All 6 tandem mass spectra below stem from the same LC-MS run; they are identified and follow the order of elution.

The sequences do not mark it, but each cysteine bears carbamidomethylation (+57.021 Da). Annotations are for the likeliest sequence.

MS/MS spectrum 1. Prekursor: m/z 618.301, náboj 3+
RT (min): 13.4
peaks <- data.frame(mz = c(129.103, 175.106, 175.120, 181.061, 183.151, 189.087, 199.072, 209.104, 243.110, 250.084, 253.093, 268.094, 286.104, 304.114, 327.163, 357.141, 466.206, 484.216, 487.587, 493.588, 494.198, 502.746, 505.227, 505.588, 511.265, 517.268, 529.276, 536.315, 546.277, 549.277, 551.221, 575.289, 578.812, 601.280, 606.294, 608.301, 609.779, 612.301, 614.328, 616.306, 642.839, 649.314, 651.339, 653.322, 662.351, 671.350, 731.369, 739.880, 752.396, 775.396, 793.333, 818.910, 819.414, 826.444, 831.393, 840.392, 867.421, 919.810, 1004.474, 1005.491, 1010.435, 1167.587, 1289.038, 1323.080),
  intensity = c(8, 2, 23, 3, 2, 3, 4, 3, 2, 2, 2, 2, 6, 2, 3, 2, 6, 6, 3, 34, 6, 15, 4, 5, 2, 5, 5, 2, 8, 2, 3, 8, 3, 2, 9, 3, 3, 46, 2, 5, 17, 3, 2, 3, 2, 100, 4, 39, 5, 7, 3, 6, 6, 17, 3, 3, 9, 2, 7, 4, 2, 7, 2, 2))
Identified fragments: y1 (175.120), y5 (529.276), y6 (616.306), y8 (826.444), y11++ (578.812), y12++ (614.328), y13++ (642.839), y14++ (671.350), y15++ (739.880), y16++ (775.396), y16+++ (517.268), y17++ (818.910), y17+++ (546.277), y18+++ (575.289), b3 (304.114), y5-H2O (511.265), y15-NH3++ (731.369), b2-H2O (199.072), b3-H2O (286.104), b4-H2O (357.141), b5-H2O (494.198), b6-H2O (551.221), b11-NH3 (1010.435), b11-H2O++ (505.227), a2 (189.087), precursor-H2O+++ (612.301), AH internal (209.104), y17++ iso1 (819.414)
Sequence: ESSAHGGASSRPISPAADR (0.99)
Chemical formula: C74H121N27O29; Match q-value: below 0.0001

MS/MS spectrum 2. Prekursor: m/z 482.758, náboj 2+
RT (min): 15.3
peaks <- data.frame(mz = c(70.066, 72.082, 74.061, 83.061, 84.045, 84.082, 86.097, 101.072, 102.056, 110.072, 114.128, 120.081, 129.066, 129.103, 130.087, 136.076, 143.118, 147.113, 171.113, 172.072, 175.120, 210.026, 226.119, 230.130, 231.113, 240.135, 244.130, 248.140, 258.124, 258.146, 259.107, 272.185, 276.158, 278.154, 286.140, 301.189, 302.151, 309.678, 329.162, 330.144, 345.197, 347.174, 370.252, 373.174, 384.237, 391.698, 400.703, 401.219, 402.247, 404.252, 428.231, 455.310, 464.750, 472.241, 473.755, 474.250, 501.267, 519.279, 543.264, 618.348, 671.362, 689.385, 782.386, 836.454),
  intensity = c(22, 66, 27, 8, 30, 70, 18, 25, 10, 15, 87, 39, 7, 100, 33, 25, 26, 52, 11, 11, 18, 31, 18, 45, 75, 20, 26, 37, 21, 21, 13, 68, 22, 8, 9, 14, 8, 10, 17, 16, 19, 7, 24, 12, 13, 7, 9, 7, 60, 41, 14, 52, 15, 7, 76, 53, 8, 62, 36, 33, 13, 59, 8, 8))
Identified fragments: y1 (147.113), y2 (276.158), y3 (404.252), y4 (519.279), y5 (618.348), y5++ (309.678), y6 (689.385), y6++ (345.197), y7 (836.454), b3 (347.174), y1-H2O (129.103), y1-NH3 (130.087), y2-H2O (258.146), y4-H2O (501.267), b2-H2O (258.124), b2-NH3 (259.107), b3-H2O (329.162), b3-NH3 (330.144), b4-H2O (428.231), b5-H2O (543.264), b7-H2O++ (400.703), a1 (101.072), a2 (248.140), precursor-H2O++ (473.755), precursor-NH3++ (474.250), AV-CO internal (143.118), AV internal (171.113), DK internal (244.130), AVD internal (286.140), DKE internal (373.174), VDKE internal (472.241), Imm-V (72.082), Imm-E-H2O (84.045), Imm-K-NH3 (84.082), Imm-E (102.056), Imm-F (120.081)
Sequence: QFAVDKEK (0.99)
Chemical formula: C43H69N11O14; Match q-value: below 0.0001

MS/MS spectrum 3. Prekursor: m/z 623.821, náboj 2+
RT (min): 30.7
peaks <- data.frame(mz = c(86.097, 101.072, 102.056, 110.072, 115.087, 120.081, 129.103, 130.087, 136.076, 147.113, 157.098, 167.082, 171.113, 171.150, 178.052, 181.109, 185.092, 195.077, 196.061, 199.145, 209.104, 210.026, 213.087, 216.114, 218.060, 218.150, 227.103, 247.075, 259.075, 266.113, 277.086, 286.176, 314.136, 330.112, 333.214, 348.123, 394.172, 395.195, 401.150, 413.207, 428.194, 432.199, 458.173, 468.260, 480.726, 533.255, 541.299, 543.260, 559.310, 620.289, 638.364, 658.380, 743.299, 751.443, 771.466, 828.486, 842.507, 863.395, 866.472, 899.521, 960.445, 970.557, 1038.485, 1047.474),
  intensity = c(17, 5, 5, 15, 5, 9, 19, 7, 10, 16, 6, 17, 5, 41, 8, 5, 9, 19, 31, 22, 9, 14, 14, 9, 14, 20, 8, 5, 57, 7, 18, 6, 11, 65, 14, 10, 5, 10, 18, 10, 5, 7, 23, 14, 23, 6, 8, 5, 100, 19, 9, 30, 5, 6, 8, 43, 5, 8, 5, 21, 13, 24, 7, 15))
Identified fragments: y1 (147.113), y3 (333.214), y5 (559.310), y6 (658.380), y7 (771.466), y8 (828.486), y9 (899.521), y10 (970.557), b2 (277.086), b3 (348.123), y1-H2O (129.103), y1-NH3 (130.087), y5-H2O (541.299), b2-CH4SO (213.087), b2-H2O (259.075), b3-H2O (330.112), b4-H2O (401.150), b5-H2O (458.173), a1 (102.056), GI internal (171.113), PE internal (227.103), PES internal (314.136), VPES internal (413.207), Imm-L/I (86.097)
Sequence: EM[Oxidation]AAGIVPESVK (0.99)
Chemical formula: C53H91N13O19S; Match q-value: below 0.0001

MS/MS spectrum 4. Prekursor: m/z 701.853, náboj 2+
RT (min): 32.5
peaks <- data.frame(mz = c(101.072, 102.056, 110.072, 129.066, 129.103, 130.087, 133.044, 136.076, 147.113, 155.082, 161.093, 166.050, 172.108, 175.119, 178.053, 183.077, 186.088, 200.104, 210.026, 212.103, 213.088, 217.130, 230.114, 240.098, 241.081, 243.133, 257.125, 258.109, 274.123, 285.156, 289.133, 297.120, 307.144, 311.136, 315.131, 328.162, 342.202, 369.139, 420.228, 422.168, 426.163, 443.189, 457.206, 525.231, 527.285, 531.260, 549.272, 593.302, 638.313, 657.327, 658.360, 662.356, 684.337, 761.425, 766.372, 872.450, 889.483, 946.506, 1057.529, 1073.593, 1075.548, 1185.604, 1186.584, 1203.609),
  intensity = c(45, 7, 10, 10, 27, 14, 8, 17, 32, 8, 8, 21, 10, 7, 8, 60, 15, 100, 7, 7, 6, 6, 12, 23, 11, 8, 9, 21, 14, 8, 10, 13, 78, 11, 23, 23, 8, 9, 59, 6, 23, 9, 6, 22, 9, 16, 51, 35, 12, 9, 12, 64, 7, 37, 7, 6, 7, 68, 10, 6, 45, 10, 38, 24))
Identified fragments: y1 (147.113), y2 (307.144), y3 (420.228), y4 (549.272), y5 (662.356), y6 (761.425), y7 (889.483), y8 (946.506), y9 (1075.548), y10 (1203.609), b2 (200.104), b3 (328.162), b4 (457.206), y1-H2O (129.103), y1-NH3 (130.087), y2-H2O (289.133), y4-H2O (531.260), y7-NH3 (872.450), y9-H2O (1057.529), y10-H2O (1185.604), y10-NH3 (1186.584), y10-H2O++ (593.302), y11-H2O++ (657.327), b2-NH3 (183.077), b3-NH3 (311.136), a2 (172.108), GQ internal (186.088), QE-CO internal (230.114), QE-H2O internal (240.098), LE internal (243.133), QQ internal (257.125), QE internal (258.109), LC internal (274.123), GQV internal (285.156), QEG-H2O internal (297.120), QEG internal (315.131), VLE internal (342.202), QQEG internal (443.189), Imm-Q (101.072), Imm-E (102.056), Imm-C(cam) (133.044)
Sequence: AQQEGQVLELCK (0.99)
Chemical formula: C58H99N17O21S; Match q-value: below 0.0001

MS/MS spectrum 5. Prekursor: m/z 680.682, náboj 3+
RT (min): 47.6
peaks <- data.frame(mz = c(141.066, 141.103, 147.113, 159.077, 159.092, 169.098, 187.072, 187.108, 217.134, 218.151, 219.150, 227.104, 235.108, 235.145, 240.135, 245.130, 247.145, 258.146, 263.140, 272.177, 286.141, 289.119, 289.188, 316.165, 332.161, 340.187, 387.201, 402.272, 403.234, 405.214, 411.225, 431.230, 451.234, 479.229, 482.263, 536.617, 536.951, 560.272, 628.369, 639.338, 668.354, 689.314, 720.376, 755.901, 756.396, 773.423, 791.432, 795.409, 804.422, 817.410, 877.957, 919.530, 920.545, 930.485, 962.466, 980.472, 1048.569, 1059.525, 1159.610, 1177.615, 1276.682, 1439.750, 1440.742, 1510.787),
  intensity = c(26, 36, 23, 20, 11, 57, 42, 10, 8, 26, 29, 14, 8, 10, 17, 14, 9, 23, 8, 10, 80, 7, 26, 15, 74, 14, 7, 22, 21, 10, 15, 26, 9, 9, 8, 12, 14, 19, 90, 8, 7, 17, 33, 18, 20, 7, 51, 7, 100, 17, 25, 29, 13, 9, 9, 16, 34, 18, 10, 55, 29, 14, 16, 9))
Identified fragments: y1 (147.113), y2 (218.151), y3 (289.188), y4 (402.272), y6 (628.369), y7 (791.432), y8 (919.530), y9 (1048.569), y10 (1177.615), y11 (1276.682), y12 (1439.750), y12++ (720.376), y13 (1510.787), y13++ (755.901), y14++ (804.422), y15++ (877.957), b2 (187.072), b3 (286.141), y7-H2O (773.423), y10-H2O (1159.610), a2 (159.077), a3 (258.146), PA-CO internal (141.103), PA internal (169.098), FP-CO internal (217.134), VF-CO internal (219.150), PE internal (227.104), AY internal (235.108), YV-CO internal (235.145), FP internal (245.130), VF internal (247.145), YV internal (263.140), FPA internal (316.165), PAY internal (332.161), PEL internal (340.187), PELA internal (411.225), PAYV internal (431.230), FPAY internal (479.229), PELAA internal (482.263), PAYVE internal (560.272), PAYVEE internal (689.314), y13++ iso1 (756.396), y12 iso1 (1440.742)
Sequence: ADVFPAYVEEKYPELAAK (0.99)
Chemical formula: C96H142N20O29; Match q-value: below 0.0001

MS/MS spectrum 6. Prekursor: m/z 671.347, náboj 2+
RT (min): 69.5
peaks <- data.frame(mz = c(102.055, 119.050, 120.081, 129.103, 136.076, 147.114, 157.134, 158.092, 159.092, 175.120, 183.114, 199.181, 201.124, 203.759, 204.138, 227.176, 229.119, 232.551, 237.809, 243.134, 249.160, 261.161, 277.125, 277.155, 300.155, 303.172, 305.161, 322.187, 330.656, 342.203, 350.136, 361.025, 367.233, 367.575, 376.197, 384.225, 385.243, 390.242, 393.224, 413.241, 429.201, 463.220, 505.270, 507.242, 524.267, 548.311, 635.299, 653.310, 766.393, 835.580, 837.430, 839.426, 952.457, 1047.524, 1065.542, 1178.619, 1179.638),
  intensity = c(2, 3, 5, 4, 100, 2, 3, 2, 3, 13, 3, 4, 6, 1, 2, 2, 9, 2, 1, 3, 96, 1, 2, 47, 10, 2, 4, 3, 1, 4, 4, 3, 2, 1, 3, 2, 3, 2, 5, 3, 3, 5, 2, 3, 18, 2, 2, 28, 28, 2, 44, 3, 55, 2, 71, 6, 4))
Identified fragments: y1 (175.120), y2 (322.187), y3 (393.224), y4 (524.267), y5 (653.310), y6 (766.393), y7 (837.430), y8 (952.457), y9 (1065.542), y10 (1178.619), b2 (277.155), b3 (390.242), b4 (505.270), y1-NH3 (158.092), y2-NH3 (305.161), y3-NH3 (376.197), y4-NH3 (507.242), y5-H2O (635.299), y9-H2O (1047.524), a2 (249.160), LL-CO internal (199.181), LD-CO internal (201.124), LL internal (227.176), LD internal (229.119), IE internal (243.134), LDA internal (300.155), LLD internal (342.203), LLDA internal (413.241), DAIE internal (429.201), Imm-E (102.055), Imm-F (120.081), Imm-Y (136.076)
Sequence: YLLDAIEMAFR (0.99)
Chemical formula: C62H96N14O17S; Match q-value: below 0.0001

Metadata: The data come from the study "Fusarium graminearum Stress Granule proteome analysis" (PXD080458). Biological source: Fusarium graminearum. The sample: extract: stress granule-enriched fraction. Protease for the digest: trypsin. Instrument of acquisition: Q Exactive.